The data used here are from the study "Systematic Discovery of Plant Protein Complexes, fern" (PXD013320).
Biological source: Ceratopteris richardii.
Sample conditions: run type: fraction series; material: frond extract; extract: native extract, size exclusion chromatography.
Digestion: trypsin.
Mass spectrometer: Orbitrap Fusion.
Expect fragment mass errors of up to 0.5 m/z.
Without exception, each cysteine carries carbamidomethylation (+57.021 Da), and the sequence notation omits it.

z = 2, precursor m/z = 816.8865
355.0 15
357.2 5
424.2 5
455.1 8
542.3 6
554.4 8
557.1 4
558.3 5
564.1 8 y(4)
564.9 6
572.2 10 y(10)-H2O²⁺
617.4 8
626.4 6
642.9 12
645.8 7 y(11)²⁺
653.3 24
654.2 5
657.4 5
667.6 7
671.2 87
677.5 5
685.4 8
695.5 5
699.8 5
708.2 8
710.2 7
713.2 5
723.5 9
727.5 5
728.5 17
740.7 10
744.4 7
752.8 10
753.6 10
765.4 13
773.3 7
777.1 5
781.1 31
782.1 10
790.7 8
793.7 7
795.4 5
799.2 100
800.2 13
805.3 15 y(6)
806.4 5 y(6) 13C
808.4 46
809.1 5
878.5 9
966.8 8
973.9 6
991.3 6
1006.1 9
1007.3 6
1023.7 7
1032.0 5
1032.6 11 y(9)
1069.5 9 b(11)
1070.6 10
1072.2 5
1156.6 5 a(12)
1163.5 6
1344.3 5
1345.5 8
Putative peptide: LAASEEGGLQIDCNR (0.90)
PTMs: only the fixed ones
Molecular formula: C65H109N21O26S
Calculated monoisotopic mass: 1631.7573 Da
Precursor mass error: +0.7 ppm
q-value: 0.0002
Neutral mass: 1631.758 Da
Order taken from the database: L1-S4, G7-L9, Q10-I11, D12-R15